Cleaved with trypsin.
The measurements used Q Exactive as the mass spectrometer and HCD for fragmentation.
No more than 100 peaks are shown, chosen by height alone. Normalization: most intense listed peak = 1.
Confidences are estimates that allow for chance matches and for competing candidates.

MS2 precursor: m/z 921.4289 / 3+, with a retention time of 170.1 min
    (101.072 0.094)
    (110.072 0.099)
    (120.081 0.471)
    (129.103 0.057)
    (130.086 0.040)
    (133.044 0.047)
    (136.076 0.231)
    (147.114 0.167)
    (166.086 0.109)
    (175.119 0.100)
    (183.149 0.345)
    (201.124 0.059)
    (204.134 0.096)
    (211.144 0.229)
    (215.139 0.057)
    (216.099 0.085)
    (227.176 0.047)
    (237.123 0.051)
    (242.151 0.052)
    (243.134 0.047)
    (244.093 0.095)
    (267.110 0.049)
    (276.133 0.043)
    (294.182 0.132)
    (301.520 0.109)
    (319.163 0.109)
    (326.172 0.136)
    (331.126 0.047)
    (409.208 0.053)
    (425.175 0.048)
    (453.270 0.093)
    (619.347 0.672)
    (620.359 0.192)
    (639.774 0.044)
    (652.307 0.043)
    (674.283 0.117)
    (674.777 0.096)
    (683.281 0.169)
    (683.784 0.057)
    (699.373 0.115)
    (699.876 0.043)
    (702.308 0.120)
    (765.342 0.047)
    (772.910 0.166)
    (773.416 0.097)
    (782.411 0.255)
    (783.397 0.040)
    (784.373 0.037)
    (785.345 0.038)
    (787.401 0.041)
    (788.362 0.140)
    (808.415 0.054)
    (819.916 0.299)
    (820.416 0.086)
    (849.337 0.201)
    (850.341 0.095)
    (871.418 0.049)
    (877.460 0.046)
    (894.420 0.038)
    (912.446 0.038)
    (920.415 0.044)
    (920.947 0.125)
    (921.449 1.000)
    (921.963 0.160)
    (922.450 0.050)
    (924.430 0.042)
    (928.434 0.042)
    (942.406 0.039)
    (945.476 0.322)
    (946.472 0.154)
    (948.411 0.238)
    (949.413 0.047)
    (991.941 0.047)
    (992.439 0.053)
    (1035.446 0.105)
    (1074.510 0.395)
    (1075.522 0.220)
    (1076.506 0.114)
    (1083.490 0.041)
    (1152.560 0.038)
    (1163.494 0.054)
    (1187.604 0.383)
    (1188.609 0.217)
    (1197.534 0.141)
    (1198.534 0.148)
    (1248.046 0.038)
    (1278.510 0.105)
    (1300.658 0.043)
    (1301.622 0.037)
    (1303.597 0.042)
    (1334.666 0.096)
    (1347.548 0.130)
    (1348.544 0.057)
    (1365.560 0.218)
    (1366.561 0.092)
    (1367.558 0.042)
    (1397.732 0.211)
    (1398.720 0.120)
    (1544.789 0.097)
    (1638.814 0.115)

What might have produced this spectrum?
C[Carbamidomethyl]YQHLM[Oxidation]VSQDSPIIEYYPLDFK (confidence 99%)

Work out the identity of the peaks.
101.072: imm Q, 110.072: imm H, 120.081: imm F, 129.103: y1-H2O, 130.086: y1-NH3, 133.044: a1, 136.076: imm Y, 147.114: y1, 183.149: PI-CO internal, 211.144: PI internal, 215.139: IE-CO internal, 216.099: SQ internal, 227.176: II internal, 243.134: IE internal, 244.093: QD internal, 294.182: y2, 326.172: PLD internal, 331.126: SQD internal, 409.208: y3, 425.175: b6^2, 453.270: PIIE internal, 619.347: y5, 639.774: b10^2, 674.283: b11-H2O^2, 683.281: b11^2, 683.784: b11^2+i, 699.373: y11^2, 699.876: y11^2+i, 702.308: b5, 782.411: y6, 785.345: b6-CH4SO, 788.362: b13^2, 849.337: b6, 850.341: b6+i, 920.415: a7, 928.434: y7-NH3, 945.476: y7, 946.472: y7+i, 948.411: b7, 949.413: b7+i, 1035.446: b8, 1074.510: y8, 1075.522: y8+i, 1163.494: b9, 1187.604: y9, 1188.609: y9+i, 1278.510: b10, 1300.658: y10, 1301.622: y21^2, 1347.548: b11-H2O, 1348.544: b11-H2O+i, 1365.560: b11, 1366.561: b11+i, 1367.558: b11+2i, 1397.732: y11